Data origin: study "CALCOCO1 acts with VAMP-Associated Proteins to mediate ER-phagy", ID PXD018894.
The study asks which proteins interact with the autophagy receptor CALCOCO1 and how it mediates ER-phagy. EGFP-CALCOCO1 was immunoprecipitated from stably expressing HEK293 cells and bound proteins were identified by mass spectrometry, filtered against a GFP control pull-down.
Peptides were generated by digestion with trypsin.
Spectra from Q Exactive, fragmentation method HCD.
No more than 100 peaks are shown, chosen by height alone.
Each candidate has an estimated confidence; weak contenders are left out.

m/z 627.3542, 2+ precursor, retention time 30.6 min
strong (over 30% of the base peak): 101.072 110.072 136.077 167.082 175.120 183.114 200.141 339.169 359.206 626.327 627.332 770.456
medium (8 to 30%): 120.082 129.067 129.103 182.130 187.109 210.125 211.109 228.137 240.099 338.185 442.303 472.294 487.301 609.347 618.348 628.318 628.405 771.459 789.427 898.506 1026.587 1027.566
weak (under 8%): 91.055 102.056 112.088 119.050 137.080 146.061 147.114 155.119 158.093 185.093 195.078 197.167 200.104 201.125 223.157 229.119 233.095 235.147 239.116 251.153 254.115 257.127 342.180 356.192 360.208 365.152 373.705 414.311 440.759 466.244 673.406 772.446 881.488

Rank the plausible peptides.
QVQQPSVAQLR
Match probability: 0.99

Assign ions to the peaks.
  101.072 a1
  112.088 immonium R-NH3
  158.093 y1-NH3
  167.082 PS-H2O internal
  175.120 y1
  185.093 PS internal
  187.109 SV internal
  200.104 AQ internal
  200.141 a2
  210.125 b2-H2O
  211.109 b2-NH3
  228.137 b2
  257.127 QQ internal
  338.185 b3-H2O
  339.169 b3-NH3
  356.192 b3
  440.759 y8-H2O++
  466.244 b4-H2O
  487.301 y4
  618.348 p-H2O++
  673.406 y6
  770.456 y7
  771.459 y7 M+1
  881.488 y8-NH3
  898.506 y8
  1026.587 y9

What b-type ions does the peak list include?
b2 and b3.

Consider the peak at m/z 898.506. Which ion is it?
Identity of m/z 898.506: y8 - the last 8 residues (QPSVAQLR), charge 1+.

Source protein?
Pre-mRNA-splicing regulator WTAP (WTAP, Q15007), residues 99 to 109.